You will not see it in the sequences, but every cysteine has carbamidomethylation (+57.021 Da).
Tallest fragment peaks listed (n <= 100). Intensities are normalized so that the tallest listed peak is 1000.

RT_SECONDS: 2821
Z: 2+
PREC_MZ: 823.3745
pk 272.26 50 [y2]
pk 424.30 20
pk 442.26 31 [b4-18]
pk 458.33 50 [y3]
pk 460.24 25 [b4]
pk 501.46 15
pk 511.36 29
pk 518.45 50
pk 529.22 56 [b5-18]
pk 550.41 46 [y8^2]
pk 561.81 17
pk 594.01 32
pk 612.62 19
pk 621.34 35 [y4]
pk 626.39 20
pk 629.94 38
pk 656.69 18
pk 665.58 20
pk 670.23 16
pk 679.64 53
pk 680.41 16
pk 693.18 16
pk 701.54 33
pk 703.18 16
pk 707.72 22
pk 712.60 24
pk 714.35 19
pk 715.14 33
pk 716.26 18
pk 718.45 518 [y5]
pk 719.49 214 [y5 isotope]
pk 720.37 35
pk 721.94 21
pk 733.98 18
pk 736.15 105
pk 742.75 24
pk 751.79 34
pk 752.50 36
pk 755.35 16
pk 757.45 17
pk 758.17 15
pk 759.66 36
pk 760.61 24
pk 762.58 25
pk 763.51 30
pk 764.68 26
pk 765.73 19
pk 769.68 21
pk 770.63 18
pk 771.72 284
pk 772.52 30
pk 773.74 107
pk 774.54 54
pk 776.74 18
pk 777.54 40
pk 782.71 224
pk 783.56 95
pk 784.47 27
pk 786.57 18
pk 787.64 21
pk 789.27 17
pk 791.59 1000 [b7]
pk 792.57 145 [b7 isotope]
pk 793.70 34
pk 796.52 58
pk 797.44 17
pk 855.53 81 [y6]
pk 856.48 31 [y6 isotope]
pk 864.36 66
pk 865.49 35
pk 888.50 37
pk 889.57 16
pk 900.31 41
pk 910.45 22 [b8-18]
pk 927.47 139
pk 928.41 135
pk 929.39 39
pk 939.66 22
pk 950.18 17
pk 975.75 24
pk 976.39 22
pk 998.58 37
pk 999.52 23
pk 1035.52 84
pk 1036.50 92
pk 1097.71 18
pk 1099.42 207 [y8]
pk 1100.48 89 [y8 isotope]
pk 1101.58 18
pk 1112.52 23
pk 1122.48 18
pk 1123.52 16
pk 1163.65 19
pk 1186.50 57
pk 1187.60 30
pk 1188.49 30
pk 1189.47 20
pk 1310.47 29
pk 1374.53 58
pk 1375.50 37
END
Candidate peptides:
* [Acetyl]-TTNTSPM[Oxidation]HPYWPR, probability 0.99
Calculated mass: 1644.7355 Da; Intensity explained: 44%; Cleavages seen: 7 of 12; Taxon: Bos taurus; Neutral mass: 1644.734 Da

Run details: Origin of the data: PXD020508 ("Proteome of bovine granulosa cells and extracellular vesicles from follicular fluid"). The sample analysed here came from Bos taurus. Sample conditions: material: granulosa cells; setting: small antral follicles 3-6 mm; extract: SDS-PAGE 10 bands, in-gel trypsin digest. Digestion enzyme: trypsin. The experiment used LTQ Orbitrap Velos as its mass spectrometer. Fragment m/z values are accurate only to about 0.5.